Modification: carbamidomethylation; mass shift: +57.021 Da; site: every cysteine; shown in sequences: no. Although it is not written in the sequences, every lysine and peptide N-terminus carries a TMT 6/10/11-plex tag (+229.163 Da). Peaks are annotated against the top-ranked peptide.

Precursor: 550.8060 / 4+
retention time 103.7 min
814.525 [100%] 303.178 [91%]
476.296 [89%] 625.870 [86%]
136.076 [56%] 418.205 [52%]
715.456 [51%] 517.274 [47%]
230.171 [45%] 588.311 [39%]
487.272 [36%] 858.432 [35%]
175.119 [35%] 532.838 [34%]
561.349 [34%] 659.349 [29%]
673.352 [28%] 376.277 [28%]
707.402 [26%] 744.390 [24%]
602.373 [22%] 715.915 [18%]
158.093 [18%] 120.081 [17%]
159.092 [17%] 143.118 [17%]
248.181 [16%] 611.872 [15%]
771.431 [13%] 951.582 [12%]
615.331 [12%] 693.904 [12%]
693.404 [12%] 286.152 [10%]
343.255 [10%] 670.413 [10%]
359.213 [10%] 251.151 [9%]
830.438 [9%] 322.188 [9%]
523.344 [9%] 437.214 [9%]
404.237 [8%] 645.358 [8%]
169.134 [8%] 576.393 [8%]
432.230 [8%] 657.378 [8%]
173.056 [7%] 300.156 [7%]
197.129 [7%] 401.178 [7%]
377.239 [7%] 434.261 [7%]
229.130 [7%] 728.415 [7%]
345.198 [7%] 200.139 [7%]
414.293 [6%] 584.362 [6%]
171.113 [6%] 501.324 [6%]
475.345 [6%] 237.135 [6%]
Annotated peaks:
y1	175.119
y3	303.178
y4	418.205
y5	517.274
y6	588.311
y7	659.349
b1	343.255
b2	414.293
b3	501.324
b4	602.373
b5	715.456
b6	814.525
b7	951.582
b7^2+	476.296
b8^2+	532.838
b9^2+	561.349
b10^2+	625.870
b11^2+	707.402
b12^2+	771.431
y1-17	158.093
y2-17	229.130
y3-17	286.152
y4-17	401.178
b4-18	584.362
int LG-28	143.118
int LG	171.113
int DG	173.056
int VH	237.135
int HL	251.151
int LGE	300.156
int HLGE	437.214
Y immonium	136.076
whole tag	230.171
Possible sequences:
1. LASTLVHLGEYQAAVDGAR [0.99]
Elemental formula: C94[13C]4H159N26[15N]O30 | Error: +4.5 ppm | Share of listed intensity explained: 71% | Bond coverage: 17 of 18 | Order not fixed by the main ion series: G17-A18

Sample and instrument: This one is from Mus musculus. Triton X-100 insoluble spinal cord fraction, EasyPep trypsin/Lys-C digestion, TMT labelling, pooled, high-pH reversed-phase fractionation into 8 fractions, 135 min nanoLC gradient, Orbitrap Fusion Lumos, MS2 at 50k resolution. Protein cleavage by trypsin. Mass spectrometer: Orbitrap Fusion Lumos.